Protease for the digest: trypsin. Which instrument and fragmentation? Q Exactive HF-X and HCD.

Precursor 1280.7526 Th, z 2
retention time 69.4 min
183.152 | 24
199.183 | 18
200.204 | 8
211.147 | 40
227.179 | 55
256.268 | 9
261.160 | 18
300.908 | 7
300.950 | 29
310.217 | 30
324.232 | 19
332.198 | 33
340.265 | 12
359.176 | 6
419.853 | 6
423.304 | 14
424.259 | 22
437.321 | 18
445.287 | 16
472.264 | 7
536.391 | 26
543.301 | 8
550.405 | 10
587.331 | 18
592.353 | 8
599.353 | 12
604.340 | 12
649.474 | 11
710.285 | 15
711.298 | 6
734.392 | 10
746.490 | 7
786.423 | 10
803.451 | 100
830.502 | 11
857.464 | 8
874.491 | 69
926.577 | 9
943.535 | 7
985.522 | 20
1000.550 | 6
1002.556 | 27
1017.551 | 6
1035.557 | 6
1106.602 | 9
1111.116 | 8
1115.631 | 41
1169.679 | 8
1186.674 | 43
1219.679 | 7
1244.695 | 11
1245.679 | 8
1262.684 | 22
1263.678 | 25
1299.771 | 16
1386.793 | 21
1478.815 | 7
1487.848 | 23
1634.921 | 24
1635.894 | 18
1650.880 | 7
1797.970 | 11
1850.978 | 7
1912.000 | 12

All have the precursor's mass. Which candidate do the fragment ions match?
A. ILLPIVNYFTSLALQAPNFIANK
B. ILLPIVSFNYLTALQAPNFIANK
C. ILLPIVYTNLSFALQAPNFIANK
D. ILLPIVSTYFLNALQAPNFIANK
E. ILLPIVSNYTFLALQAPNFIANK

A, sequence ILLPIVNYFTSLALQAPNFIANK.

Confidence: confident, 99%
Peak annotations:
261.160 y2
332.198 y3
445.287 y4
592.353 y5
803.451 y7
874.491 y8
1002.556 y9
1115.631 y10
1186.674 y11
1299.771 y12
1386.793 y13
1487.848 y14
1634.921 y15
1797.970 y16
1111.116 y20++
227.179 b2
340.265 b3
437.321 b4
550.405 b5
649.474 b6
926.577 b8
786.423 y7-NH3
857.464 y8-NH3
985.522 y9-NH3
746.490 b7-NH3
199.183 a2
183.152 int(LP-CO)
211.147 int(LP)
310.217 int(PIV)
324.232 int(LLP)
359.176 int(PNF)
423.304 int(LPIV)
424.259 int(PIVN)
472.264 int(PNFI)
543.301 int(PNFIA)
587.331 int(PIVNY)